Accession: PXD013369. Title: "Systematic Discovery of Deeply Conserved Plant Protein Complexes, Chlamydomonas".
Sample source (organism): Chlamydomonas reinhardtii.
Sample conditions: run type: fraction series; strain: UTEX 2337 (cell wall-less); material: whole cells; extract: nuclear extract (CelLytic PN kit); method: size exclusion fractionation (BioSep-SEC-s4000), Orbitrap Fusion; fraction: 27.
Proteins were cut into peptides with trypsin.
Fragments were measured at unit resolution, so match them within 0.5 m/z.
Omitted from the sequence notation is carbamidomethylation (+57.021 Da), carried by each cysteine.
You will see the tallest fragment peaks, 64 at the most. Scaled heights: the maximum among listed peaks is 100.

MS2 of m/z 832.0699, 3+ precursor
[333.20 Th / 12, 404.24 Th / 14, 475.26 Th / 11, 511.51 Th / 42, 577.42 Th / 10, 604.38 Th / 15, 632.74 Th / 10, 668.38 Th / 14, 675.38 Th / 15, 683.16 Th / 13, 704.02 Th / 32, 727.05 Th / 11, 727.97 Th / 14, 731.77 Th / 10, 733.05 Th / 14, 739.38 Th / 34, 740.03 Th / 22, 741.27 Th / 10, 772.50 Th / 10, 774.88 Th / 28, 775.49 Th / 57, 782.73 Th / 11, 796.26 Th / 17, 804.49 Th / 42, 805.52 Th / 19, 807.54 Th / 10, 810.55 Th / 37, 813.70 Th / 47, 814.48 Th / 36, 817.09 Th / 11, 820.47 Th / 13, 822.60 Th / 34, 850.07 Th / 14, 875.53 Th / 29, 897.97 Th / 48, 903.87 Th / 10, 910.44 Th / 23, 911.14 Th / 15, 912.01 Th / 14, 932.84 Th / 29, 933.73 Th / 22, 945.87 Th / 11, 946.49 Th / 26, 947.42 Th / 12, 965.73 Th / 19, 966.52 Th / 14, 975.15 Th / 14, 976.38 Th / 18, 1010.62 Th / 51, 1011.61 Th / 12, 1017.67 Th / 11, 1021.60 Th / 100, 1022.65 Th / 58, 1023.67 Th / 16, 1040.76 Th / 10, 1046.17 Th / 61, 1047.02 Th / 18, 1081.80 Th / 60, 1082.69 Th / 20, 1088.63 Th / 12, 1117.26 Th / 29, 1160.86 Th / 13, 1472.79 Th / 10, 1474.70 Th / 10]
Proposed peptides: {"EQAEHTAAAAAAAAAAAAAAEAEAAASR": "near certain, 99%"}
Modifications: none; Elemental formula: C101H164N34O40; Error: +1.4 ppm; Backbone bonds with an ion: 13 of 27; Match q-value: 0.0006
Interpreted peaks:
333.20 y3
404.24 y4
475.26 y5
604.38 y6
632.74 b14^2
668.38 b15^2 or a6
675.38 y7
704.02 b16^2
739.38 b17^2
774.88 b18^2
804.49 y8
805.52 y8 M+1
810.55 b19^2
875.53 y9
910.44 b21^2
946.49 y10
947.42 y10 M+1
1010.62 b23^2
1017.67 y11
1046.17 b24^2
1081.80 b25^2
1088.63 y12
1117.26 b26^2
1160.86 b27^2